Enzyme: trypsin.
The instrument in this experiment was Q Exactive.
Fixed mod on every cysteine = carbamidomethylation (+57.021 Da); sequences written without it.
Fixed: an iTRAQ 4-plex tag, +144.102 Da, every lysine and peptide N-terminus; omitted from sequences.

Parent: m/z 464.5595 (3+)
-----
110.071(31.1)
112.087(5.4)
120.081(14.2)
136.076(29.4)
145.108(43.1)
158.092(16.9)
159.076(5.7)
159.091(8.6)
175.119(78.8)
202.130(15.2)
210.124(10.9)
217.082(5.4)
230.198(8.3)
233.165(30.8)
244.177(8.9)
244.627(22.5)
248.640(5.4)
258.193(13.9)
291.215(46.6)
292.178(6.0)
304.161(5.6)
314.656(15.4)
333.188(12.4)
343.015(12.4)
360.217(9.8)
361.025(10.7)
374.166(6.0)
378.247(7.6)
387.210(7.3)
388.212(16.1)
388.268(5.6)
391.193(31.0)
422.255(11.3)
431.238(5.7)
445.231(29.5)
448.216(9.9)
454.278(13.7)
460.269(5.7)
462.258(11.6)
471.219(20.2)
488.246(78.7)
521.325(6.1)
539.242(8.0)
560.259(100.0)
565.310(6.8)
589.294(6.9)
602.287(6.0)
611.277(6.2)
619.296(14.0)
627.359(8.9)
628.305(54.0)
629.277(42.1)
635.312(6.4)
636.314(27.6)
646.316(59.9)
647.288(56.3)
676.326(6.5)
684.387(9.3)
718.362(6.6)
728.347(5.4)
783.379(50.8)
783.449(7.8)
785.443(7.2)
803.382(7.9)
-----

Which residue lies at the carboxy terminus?
That is arginine (R).

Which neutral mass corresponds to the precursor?
The expression (m/z − 1.00728) × 3 evaluates to 1390.657 Da.

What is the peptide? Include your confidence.
GWGDSVGTPSER 99%

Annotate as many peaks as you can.
175.119 [y1 +R], 304.161 [y2 +E], 391.193 [y3 +S], 488.246 [y4 +P], 244.627 [y4^2], 589.294 [y5 +T], 646.316 [y6 +G], 202.130 [b1 +G], 388.212 [b2 +W], 445.231 [b3 +G], 560.259 [b4 +D], 647.288 [b5 +S], 803.382 [b7 +VG], 158.092 [y1-NH3], 374.166 [y3-NH3], 471.219 [y4-NH3], 628.305 [y6-H2O], 314.656 [y6-H2O^2], 629.277 [b5-H2O], 728.347 [b6-H2O], 360.217 [a2], 619.296 [a5], 159.076 [internal GT], 217.082 [internal SE], 112.087 [R-NH3 immonium], 159.091 [W immonium], 145.108 [tag ion]

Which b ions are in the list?
b1, b2, b3, b4, b5 and b7.